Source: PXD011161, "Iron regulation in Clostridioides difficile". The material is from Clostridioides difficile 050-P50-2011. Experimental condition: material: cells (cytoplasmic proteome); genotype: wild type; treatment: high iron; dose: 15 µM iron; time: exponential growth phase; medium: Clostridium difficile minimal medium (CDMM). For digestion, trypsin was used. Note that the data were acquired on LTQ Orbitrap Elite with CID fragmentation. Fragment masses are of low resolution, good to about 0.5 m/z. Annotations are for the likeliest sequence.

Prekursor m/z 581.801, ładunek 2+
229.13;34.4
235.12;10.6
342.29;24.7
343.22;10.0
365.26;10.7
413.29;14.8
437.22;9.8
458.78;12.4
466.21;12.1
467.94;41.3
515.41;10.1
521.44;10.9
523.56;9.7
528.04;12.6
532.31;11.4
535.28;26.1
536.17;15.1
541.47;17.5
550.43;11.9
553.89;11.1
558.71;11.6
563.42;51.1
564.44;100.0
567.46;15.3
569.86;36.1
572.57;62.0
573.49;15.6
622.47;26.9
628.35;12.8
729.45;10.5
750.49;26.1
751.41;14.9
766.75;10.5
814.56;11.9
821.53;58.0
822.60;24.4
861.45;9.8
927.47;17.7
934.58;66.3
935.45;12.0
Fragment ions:
m/z 535.28: y(5)
m/z 622.47: y(6) +S
m/z 750.49: y(7) +Q
m/z 821.53: y(8) +A
m/z 934.58: y(9) +I
m/z 467.94: y(9)++
m/z 532.31: y(10)++ +E
m/z 229.13: b(2) +VE
m/z 342.29: b(3) +I
m/z 413.29: b(4) +A
m/z 541.47: b(5) +Q
m/z 628.35: b(6) +S
m/z 814.56: b(8) +GE
m/z 572.57: p-H2O++
m/z 751.41: y(7) isotope
m/z 822.60: y(8) isotope
m/z 935.45: y(9) isotope
Candidate: VEIAQSGETTK
Certainty: very strong, 99%
Mods: none
Elemental formula: C48H83N13O20
Calculated monoisotopic mass: 1161.5877 Da
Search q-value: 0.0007
Observed mass: 1161.587 Da
Order not fixed by the main ion series: G7-E8, T9-K11